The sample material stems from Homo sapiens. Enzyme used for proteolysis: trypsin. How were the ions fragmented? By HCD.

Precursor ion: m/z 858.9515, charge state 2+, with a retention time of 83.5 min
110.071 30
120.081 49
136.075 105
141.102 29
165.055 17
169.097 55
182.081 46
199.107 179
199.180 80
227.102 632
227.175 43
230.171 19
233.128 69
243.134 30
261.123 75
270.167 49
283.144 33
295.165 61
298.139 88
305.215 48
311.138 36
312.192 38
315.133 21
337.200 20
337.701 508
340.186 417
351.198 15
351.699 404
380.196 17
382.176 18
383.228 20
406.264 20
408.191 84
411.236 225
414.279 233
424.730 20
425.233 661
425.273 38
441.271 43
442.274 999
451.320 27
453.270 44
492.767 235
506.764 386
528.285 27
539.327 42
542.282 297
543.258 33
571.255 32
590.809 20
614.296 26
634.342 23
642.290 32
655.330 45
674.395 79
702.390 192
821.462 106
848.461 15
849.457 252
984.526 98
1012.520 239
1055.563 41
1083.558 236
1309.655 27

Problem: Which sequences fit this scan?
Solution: {"[TMTpro]-HPYFYAPELLY": "very strong"}

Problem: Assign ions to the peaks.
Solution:
110.07 → imm(H)
120.08 → imm(F)
136.08 → imm(Y)
141.10 → internal AP-CO
169.10 → internal AP
182.08 → y1
199.11 → internal PE-CO
199.18 → internal LL-CO
227.10 → internal PE
227.18 → internal LL
233.13 → internal PY-CO
243.13 → internal EL
261.12 → internal PY
283.14 → internal YF-CO
295.17 → y2
298.14 → internal APE
305.22 → intact tag
311.14 → internal YF
340.19 → internal PEL
382.18 → internal FYA
408.19 → internal PYF
414.28 → a1
442.27 → b1
453.27 → internal PELL
506.76 → b5++
539.33 → b2
542.28 → b6++
571.26 → internal PYFY
590.81 → b7++
634.34 → y5
642.29 → internal PYFYA
655.33 → b8++
674.40 → a3
702.39 → b3
821.46 → a4
849.46 → b4
984.53 → a5
1012.52 → b5
1055.56 → a6
1083.56 → b6
1309.66 → b8

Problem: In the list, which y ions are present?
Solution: y1, y2 and y5.

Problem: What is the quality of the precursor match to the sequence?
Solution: The theoretical m/z is 858.9515, which gives an error of 0.0 ppm.

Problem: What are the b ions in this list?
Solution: b1, b2, b3, b4, b5, b6, b7 and b8.